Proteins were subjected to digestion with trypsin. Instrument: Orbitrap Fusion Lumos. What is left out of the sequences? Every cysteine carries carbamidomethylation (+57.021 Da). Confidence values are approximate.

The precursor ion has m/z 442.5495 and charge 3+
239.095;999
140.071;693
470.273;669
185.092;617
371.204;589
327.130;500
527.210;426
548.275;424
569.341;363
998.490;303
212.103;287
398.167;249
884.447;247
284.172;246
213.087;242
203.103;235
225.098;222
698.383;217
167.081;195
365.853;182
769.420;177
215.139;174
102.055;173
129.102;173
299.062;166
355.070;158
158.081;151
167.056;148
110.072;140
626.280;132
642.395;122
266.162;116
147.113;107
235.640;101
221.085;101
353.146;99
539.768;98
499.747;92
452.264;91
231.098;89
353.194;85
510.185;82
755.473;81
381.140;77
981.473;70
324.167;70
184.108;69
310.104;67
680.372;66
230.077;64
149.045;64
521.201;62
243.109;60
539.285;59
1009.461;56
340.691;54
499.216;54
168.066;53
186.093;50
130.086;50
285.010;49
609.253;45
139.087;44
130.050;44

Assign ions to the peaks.
- 147.113: y1 +K
- 284.172: y2 +H
- 371.204: y3 +S
- 470.273: y4 +V
- 235.640: y4++
- 569.341: y5 +V
- 698.383: y6 +E
- 769.420: y7 +A
- 884.447: y8 +D
- 998.490: y9 +N
- 499.747: y9++
- 548.275: y10++ +P
- 365.853: y10+++
- 231.098: b2 +ET
- 129.102: y1-H2O
- 130.086: y1-NH3
- 266.162: y2-H2O
- 353.194: y3-H2O
- 452.264: y4-H2O
- 680.372: y6-H2O
- 340.691: y6-H2O++
- 981.473: y9-NH3
- 539.768: y10-NH3++
- 213.087: b2-H2O
- 102.055: a1
- 203.103: a2
- 184.108: PN-CO internal
- 212.103: PN internal
- 225.098: SH internal
- 230.077: ND internal
- 324.167: VSH internal
- 327.130: PND internal
- 398.167: PNDA internal
- 527.210: PNDAE internal
- 626.280: PNDAEV internal
- 110.072: immonium H

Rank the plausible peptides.
ETPNDAEVVSHK
ID confidence: firm, 99%